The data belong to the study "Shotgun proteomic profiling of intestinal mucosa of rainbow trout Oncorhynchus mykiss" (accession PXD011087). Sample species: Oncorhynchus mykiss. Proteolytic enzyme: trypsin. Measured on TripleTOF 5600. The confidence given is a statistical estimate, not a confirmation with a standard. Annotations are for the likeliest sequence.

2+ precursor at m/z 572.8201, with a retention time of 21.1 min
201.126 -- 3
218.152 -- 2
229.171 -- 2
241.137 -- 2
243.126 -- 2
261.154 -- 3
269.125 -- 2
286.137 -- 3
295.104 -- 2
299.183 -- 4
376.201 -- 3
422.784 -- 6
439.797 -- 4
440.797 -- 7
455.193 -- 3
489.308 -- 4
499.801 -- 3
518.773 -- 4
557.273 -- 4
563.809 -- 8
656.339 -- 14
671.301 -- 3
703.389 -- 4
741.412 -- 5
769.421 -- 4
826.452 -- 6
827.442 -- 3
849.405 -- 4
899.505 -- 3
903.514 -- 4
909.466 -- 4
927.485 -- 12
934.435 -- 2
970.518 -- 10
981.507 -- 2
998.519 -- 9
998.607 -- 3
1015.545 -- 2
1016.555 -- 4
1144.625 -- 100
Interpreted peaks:
m/z 201.13: y2-NH3
m/z 218.15: y2
m/z 299.18: b3
m/z 376.20: b7-H2O++
m/z 489.31: y5
m/z 557.27: b5
m/z 563.81: p-H2O++
m/z 656.34: b6
m/z 769.42: b7
m/z 826.45: b8
m/z 909.47: b9-H2O
m/z 927.49: b9
m/z 981.51: b10-NH3
m/z 998.52: b10
Peptide: AAREEVLGTAK (prob. 99%)
Elemental formula: C48H85N15O17
Theoretical neutral mass: 1143.6248 Da
Error: +0.8 ppm
Explained intensity: 30%
Bond coverage: 7 of 10
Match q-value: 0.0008
Residues whose order the peaks leave open: A1-R3